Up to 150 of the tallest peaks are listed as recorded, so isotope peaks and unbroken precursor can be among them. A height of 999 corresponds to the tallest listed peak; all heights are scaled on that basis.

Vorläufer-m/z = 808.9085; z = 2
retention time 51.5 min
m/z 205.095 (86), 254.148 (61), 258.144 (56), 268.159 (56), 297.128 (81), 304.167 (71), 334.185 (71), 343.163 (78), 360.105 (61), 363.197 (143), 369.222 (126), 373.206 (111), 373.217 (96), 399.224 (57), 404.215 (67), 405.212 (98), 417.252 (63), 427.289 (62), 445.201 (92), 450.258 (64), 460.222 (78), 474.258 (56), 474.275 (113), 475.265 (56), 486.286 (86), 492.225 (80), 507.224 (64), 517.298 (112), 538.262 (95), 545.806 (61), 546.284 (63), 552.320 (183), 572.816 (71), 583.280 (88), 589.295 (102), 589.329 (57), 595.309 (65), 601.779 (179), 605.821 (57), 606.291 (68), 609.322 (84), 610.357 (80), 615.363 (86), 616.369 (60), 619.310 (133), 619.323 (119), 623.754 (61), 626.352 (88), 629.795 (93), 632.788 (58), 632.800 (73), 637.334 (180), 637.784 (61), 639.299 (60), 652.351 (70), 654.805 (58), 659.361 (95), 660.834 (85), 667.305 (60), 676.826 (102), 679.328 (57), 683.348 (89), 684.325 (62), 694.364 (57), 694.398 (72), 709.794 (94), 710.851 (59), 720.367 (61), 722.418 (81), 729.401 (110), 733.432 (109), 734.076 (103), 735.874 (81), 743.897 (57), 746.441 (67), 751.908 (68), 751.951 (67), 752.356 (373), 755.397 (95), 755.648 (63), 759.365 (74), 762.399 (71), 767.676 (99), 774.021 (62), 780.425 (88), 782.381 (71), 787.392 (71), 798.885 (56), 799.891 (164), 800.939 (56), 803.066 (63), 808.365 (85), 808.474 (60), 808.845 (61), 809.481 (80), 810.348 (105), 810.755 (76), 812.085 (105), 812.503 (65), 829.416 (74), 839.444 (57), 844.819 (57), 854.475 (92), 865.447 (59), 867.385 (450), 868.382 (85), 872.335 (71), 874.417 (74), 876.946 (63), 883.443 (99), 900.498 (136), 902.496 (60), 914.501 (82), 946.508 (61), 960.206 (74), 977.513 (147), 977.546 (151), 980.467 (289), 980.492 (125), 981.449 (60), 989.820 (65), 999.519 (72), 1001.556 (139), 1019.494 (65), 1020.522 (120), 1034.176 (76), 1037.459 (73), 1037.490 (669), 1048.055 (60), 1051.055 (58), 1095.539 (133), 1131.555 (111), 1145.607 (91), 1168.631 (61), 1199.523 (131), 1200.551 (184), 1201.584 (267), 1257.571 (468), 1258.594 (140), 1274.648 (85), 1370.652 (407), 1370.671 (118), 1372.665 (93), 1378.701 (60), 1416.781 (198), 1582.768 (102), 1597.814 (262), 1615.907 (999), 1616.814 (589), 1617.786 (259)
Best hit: FVLGYGLDYDELGR
ID confidence: 0.99
Elemental formula: C75H109N17O23; Calculated monoisotopic mass: 1615.7882 Da; Mass error: +8.8 ppm; Backbone bonds with an ion: 8 of 13; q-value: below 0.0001
Peak assignments: 1037.49 (y9), 1257.57 (y11), 867.39 (y7), 1370.65 (y12), 752.36 (y6), 980.47 (y8), 1200.55 (y10), 637.33 (b6), 799.89 (p-H2O²⁺), 619.32 (b6-H2O), 589.30 (y5), 676.83 (y12-H2O²⁺), 868.38 (y7 iso1), 417.25 (b4), 865.45 (b8)

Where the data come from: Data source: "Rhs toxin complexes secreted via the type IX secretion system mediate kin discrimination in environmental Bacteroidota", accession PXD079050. Sample: Chryseobacterium nematophagum. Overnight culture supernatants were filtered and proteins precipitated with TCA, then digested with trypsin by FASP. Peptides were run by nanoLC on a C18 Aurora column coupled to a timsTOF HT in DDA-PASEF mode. Conditions of this sample: material: culture supernatant (secreted proteins); time: overnight culture; extract: TCA precipitation. Protease for the digest: trypsin. Run on timsTOF HT.